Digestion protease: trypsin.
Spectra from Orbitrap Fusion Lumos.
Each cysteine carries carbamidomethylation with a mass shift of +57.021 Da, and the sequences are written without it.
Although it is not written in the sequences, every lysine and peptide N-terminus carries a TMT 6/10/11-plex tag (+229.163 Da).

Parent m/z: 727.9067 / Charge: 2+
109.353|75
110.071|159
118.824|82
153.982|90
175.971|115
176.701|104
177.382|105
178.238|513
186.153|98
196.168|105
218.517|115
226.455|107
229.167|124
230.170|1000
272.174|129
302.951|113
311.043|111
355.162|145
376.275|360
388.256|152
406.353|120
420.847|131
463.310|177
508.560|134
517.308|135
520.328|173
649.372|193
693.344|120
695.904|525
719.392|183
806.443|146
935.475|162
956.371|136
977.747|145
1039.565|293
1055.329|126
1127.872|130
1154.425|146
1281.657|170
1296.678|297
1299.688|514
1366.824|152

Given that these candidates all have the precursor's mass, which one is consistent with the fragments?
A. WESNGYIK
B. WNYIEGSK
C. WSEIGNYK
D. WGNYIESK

Option B.

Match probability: 99%
Marked peaks:
ion	m/z
tag ion	230.170
y1+	376.275
a1+	388.256
y2+	463.310
y3+	520.328
y4+	649.372
b3+	693.344
parent-NH3++	719.392
b4+	806.443
b5+	935.475
y7+	1039.565